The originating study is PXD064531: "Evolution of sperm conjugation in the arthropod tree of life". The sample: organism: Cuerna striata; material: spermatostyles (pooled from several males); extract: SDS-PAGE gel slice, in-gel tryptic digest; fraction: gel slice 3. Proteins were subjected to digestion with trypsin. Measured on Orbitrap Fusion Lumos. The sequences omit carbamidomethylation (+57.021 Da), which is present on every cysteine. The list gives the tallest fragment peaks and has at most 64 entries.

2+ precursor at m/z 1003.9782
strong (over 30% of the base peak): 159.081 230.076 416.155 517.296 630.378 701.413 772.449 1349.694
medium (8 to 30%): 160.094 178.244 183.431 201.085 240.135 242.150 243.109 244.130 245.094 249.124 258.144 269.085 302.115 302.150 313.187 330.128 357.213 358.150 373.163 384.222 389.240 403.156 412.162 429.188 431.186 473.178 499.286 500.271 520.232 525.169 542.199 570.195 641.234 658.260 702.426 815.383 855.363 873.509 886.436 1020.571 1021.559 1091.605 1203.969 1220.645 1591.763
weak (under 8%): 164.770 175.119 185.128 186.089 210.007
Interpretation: NDWGNAEEAFTAALQLEK (0.99)
Modifications: none
Intensity explained: 65%
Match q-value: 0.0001
Source protein: Ferritin (g.20343, A0A1B6EVQ9)
Position in protein: 89-106
Observed mass: 2005.942 Da
Residues whose order the peaks leave open: N1-D2, N5-A6, L16-K18
Fragment ions: int. AL 185.13, int. AE 201.09, b2 230.08, int. LQ 242.15, int. GNA 243.11, int. TAA 244.13, int. FT 249.12, y2-H2O 258.14, int. DW 302.12, int. ALQ 313.19, int. AEE 330.13, int. TAAL 357.21, int. WGN 358.15, int. AALQ 384.22, y3 389.24, b3 416.16, int. WGNA 429.19, b4 473.18, y4-H2O 499.29, y4-NH3 500.27, y4 517.30, b5-NH3 570.20, y5 630.38, b6-NH3 641.23, b6 658.26, y6 701.41, y7 772.45, y8 873.51, y9 1020.57, y10 1091.61, y11 1220.65, y12 1349.69